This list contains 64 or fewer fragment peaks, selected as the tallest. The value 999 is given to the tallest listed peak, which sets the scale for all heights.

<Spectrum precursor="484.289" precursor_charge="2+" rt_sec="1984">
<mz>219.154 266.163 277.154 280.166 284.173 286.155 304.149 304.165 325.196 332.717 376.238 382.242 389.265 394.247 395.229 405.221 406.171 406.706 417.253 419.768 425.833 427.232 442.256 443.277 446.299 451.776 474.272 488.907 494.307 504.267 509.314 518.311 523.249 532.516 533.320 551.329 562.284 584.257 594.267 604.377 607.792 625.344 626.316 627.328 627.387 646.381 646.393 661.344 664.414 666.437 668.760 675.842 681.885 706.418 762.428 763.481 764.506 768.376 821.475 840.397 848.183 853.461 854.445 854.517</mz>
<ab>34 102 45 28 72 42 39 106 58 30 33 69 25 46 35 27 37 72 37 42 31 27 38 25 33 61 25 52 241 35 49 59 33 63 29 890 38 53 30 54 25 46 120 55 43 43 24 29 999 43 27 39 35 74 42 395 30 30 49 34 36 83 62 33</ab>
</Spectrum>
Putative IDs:
1) GFVLGPIHK (99%)
PTMs: none | Molecular formula: C47H74N12O10 | Calculated monoisotopic mass: 966.5651 Da | Bond coverage: 6 of 8 | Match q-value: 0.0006 | Observed mass: 966.563 Da | Residues the ladder does not order: G1-F2, P6-I7
Fragment annotation: 664.414 -> y6 | 551.329 -> y5 | 763.481 -> y7 | 494.307 -> y4 | 304.165 -> b3 | 266.163 -> y2-H2O | 284.173 -> y2 | 382.242 -> y7++ | 821.475 -> b8 | 286.155 -> b3-H2O | 417.253 -> b4 | 332.717 -> y6++ | 474.272 -> b5

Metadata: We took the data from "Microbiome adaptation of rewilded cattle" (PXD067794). The origin of the sample is Bos taurus. Experimental condition: material: feces; setting: rewilded free-ranging herd, forest and coastal foraging; extract: microbial cell protein, in-gel tryptic digest. The proteins were cleaved with trypsin. Source instrument: timsTOF Pro.